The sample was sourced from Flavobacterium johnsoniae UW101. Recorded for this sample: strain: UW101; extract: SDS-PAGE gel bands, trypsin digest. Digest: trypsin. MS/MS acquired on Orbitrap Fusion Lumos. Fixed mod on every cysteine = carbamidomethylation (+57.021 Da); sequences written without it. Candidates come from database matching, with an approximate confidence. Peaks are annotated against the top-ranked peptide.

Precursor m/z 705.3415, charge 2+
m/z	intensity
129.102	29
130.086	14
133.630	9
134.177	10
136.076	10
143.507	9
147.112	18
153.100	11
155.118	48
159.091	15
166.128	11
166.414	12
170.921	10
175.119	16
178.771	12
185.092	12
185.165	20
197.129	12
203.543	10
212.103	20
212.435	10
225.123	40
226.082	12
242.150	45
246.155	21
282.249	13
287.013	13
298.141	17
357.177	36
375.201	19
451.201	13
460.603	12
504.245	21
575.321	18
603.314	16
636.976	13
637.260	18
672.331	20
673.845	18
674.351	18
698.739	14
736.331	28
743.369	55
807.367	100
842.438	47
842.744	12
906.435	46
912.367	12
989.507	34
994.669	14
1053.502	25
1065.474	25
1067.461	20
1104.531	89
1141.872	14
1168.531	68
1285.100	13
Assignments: [(175.119, "y1+"), (246.155, "y2+"), (375.201, "y3+"), (637.260, "y5+"), (736.331, "y6+"), (807.367, "y7+"), (906.435, "y8+"), (1053.502, "y9+"), (1168.531, "y10+"), (242.150, "b2+"), (357.177, "b3+"), (504.245, "b4+"), (603.314, "b5+"), (674.351, "b6+"), (672.331, "y6-CH4SO+"), (743.369, "y7-CH4SO+"), (842.438, "y8-CH4SO+"), (989.507, "y9-CH4SO+"), (1104.531, "y10-CH4SO+"), (225.123, "b2-NH3+"), (575.321, "a5+")]
Possible peptides:
- [+26.0157]-SKDFVAVM[+15.9949]DEAR [0.80]
Observed mass: 1408.668 Da